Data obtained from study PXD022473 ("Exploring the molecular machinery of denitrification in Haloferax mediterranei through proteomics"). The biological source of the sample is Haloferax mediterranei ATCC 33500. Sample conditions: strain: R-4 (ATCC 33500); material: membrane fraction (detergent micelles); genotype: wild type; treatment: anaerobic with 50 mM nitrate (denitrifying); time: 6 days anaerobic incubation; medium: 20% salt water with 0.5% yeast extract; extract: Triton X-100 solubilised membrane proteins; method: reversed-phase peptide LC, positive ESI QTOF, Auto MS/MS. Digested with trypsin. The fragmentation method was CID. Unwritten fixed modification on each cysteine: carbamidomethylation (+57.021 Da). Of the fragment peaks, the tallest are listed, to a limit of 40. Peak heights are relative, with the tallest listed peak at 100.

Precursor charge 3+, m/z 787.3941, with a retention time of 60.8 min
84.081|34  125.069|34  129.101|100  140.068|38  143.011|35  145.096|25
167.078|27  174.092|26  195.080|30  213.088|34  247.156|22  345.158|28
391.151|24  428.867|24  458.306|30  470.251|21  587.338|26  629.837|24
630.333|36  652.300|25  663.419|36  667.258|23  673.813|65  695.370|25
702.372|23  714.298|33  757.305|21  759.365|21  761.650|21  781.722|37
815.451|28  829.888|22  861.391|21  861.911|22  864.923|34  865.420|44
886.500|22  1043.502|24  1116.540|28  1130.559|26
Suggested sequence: KFENIPDEEKDEALDEAVIR [0.90]
Molecular formula: C102H162N26O38; Calculated mass: 2359.1543 Da; Matched intensity: 31%; Protein's organism: Haloferax mediterranei; Observed mass: 2359.160 Da; Order not fixed by the main ion series: F2-I5, P6-E9, D11-E12, A17-R20
Fragment assignments:
84.081	imm(K-NH3)
458.306	y4
587.338	y5
629.837	y11(2+)
702.372	y6
781.722	prec-NH3(3+)
815.451	y7
829.888	b14(2+)
864.923	y15(2+)
865.420	y15(2+)+i
886.500	y8
1116.540	y19(2+)
1130.559	y10